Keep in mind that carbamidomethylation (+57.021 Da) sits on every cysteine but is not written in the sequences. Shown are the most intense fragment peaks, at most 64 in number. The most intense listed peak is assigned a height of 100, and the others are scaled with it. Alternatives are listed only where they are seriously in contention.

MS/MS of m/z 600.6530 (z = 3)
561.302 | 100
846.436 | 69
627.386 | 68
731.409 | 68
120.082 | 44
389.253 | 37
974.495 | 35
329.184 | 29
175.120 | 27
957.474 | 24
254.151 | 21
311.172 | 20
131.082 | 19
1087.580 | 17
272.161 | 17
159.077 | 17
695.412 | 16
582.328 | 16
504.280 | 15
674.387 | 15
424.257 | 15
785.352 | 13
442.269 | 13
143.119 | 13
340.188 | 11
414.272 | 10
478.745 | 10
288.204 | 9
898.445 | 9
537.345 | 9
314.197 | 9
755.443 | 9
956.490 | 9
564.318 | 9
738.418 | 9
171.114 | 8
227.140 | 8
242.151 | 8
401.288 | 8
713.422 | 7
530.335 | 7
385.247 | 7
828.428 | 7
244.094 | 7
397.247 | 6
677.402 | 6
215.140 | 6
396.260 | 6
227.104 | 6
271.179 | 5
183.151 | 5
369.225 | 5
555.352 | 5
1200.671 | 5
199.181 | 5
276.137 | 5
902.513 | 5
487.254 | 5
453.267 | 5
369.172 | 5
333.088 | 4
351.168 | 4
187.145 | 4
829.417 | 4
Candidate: LN[Deamidated]GCPIELFQPEILR
Probability: 0.95
Modifications: deamidation on N2
Monoisotopic mass: 1798.9288 Da
Mass error: +4.7 ppm
Explained intensity: 25%
Backbone bonds with an ion: 8 of 14
Precursor neutral mass: 1798.937 Da
Ion assignments:
imm(F) 120.082
y1 175.120
y2-NH3 271.179
y2 288.204
y5++ 314.197
int(N[Deamidated]GC) 333.088
int(PIE) 340.188
y6-H2O++ 369.225
y3 401.288
y4 530.335
y9-NH3++ 564.318
y5 627.386
y6-NH3 738.418
y6 755.443
b7 785.352
b8 898.445
y7 902.513

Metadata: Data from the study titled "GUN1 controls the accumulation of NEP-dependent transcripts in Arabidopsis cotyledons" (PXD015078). The sample was taken from Arabidopsis thaliana. Conditions of this sample: strain: Col-0; genotype: wild type; material: seedlings (cotyledons); treatment: lincomycin; time: 6 days after sowing; extract: soluble protein fraction. Digestion of the proteins employed trypsin. Instrument used: Q Exactive.